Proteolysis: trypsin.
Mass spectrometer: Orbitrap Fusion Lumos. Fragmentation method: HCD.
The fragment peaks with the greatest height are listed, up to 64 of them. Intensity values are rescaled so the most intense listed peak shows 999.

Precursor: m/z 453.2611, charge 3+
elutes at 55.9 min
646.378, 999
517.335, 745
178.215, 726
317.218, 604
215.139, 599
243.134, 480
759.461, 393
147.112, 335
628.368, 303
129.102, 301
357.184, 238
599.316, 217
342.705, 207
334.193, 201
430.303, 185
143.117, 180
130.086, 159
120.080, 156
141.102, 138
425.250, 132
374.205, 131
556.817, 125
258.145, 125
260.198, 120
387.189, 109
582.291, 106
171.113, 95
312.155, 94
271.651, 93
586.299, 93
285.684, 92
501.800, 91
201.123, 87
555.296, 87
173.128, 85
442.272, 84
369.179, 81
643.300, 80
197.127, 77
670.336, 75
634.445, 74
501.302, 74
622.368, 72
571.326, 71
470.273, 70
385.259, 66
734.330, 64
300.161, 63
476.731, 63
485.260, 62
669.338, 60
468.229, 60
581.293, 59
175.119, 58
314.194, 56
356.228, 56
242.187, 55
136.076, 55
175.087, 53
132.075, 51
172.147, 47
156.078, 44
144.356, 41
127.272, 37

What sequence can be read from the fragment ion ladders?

The 3+ precursor ion, m/z 453.2611, has neutral mass 1356.761 Da.

y fragments, read from the C-terminus, starting with one water and one proton (19.018):
y1 147.112: +128.094 = K
y2 260.198: +113.086 = L/I
y3 317.218: +57.020 = G
y4 430.303: +113.085 = L/I
y5 517.335: +87.032 = S
y6 646.378: +129.043 = E
y7 759.461: +113.083 = L/I
Final y -> MH+: 598.31 = an open gap

With a proton (1.007) as the starting point, the b ladder from the N-terminus reads:
b2 243.134: +242.127 = tentatively E + L/I, or K + N, order unknown
b? 599.316: +356.182 = an open gap

Result: <gap 242.127><gap 356.182>LESLGLK, incomplete where a mass is shown. I and L are not distinguished.

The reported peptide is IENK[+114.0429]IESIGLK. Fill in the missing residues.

The gap of 242.127 is IE, calculated 242.127.
The gap of 356.182 is NK[+114.0429], calculated 356.181.
Calculated mass 1356.761 Da; observed 1356.761 Da.

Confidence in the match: 0.99
Peak identities: 129.102: y1-H2O; 130.086: y1-NH3; 143.117: internal-IG-CO; 147.112: y1; 171.113: internal-IG; 173.128: internal-SI-CO; 201.123: internal-SI; 215.139: a2; 242.187: y2-H2O; 243.134: b2; 258.145: internal-SIG; 260.198: y2; 300.161: b4²⁺; 317.218: y3; 356.228: internal-K[+114.0429]I; 387.189: internal-ESIG; 430.303: y4; 470.273: internal-NK[+114.0429]I; 501.302: y8²⁺; 501.800: y8²⁺ M+1; 517.335: y5; 582.291: b4-NH3; 599.316: b4; 628.368: y6-H2O; 646.378: y6; 759.461: y7